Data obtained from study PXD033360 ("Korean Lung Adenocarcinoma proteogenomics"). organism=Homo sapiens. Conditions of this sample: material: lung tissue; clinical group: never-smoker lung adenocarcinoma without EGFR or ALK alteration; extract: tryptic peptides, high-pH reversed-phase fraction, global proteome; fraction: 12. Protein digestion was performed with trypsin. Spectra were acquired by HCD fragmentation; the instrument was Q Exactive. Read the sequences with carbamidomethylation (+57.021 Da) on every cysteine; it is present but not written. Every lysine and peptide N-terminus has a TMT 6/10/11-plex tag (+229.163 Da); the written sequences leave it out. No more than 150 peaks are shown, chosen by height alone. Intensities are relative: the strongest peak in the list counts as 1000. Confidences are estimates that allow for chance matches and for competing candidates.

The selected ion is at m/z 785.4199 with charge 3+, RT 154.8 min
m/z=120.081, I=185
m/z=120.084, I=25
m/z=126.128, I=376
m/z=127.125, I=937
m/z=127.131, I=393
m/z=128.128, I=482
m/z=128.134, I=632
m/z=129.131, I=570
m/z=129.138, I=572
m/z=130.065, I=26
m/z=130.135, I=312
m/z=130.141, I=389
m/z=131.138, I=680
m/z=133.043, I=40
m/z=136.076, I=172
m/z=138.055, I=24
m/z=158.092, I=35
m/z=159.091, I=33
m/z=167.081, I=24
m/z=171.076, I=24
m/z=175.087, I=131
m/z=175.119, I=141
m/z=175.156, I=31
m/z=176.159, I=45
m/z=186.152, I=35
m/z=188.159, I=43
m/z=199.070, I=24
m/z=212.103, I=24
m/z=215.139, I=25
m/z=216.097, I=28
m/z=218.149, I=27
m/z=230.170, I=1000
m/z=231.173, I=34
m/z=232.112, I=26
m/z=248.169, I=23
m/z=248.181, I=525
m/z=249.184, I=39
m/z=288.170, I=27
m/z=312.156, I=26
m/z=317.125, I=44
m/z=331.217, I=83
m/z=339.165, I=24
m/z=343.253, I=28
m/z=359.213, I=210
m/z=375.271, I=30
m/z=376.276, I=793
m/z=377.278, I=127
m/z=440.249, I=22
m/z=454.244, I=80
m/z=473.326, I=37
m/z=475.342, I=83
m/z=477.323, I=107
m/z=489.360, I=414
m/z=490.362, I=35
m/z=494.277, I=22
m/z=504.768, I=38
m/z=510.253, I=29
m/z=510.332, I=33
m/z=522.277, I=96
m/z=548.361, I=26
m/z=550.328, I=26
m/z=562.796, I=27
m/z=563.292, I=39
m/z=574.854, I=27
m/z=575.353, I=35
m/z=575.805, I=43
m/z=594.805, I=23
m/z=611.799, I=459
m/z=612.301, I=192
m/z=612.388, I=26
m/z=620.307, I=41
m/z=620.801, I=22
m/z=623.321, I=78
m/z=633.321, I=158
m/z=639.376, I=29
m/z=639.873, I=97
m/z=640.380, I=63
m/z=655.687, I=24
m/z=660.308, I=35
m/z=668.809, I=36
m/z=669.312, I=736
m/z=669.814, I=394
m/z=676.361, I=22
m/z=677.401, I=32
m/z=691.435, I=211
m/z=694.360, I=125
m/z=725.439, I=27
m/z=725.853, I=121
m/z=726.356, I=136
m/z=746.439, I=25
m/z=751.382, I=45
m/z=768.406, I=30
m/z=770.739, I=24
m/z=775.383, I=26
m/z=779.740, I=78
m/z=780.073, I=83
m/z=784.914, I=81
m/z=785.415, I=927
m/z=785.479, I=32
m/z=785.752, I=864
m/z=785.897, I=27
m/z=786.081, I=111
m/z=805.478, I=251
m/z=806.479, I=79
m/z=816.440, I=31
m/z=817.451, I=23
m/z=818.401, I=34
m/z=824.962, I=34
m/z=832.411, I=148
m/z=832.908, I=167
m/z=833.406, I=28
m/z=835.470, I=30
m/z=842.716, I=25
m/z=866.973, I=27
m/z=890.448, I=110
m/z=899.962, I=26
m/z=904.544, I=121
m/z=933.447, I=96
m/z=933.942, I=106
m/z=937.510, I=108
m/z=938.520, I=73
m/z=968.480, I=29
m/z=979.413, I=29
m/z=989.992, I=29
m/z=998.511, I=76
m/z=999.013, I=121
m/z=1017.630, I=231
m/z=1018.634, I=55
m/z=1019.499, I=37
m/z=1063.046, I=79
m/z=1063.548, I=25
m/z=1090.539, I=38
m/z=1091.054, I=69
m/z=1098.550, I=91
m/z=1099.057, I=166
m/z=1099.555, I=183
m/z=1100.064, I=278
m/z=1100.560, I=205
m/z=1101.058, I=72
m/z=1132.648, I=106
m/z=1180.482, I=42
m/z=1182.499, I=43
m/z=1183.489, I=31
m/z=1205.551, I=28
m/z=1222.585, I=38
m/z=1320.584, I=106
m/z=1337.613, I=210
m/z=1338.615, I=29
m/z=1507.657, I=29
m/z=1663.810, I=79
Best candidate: EYTAGREADDIVNW[Oxidation]LK (fairly high, 90%)
Modified residues: oxidation on W14
Calculated monoisotopic mass: 2353.2320 Da
Intensity explained: 76%
Backbone bonds with an ion: 13 of 15
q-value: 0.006
Source protein: Protein disulfide-isomerase (P4HB, P07237)
Location: 115-130
Order taken from the database: E7-D9
Identified fragments:
376.276: y1
489.360: y2
691.435: y3
805.478: y4
904.544: y5
1017.630: y6
1132.648: y7
998.511: y15(2+)
359.213: b1
522.277: b2
623.321: b3
694.360: b4
751.382: b5
454.244: b6(2+)
1222.585: b9
611.799: b9(2+)
1337.613: b10
669.312: b10(2+)
725.853: b11(2+)
775.383: b12(2+)
1663.810: b13
832.411: b13(2+)
933.447: b14(2+)
989.992: b15(2+)
890.448: b6-NH3
1019.499: b7-NH3
510.253: b7-NH3(2+)
1090.539: b8-NH3
1205.551: b9-NH3
1320.584: b10-NH3
660.308: b10-H2O(2+)
331.217: a1
494.277: a2
779.740: precursor-NH3(3+)
785.415: precursor(3+)
317.125: int(NW[Oxidation])
136.076: imm(Y)
159.091: imm(W)
230.170: tag ion
126.128: tag reporter
127.125: tag reporter
127.131: tag reporter
128.128: tag reporter
128.134: tag reporter
129.131: tag reporter
129.138: tag reporter
130.135: tag reporter
130.141: tag reporter
131.138: tag reporter
231.173: tag ion iso1
377.278: y1 iso1
490.362: y2 iso1
612.301: b9(2+) iso1
669.814: b10(2+) iso1
726.356: b11(2+) iso1
780.073: precursor-NH3(3+) iso1
785.752: precursor(3+) iso1
786.081: precursor(3+) iso2
806.479: y4 iso1
832.908: b13(2+) iso1
833.406: b13(2+) iso2
933.942: b14(2+) iso1
999.013: y15(2+) iso1
1018.634: y6 iso1
1338.615: b10 iso1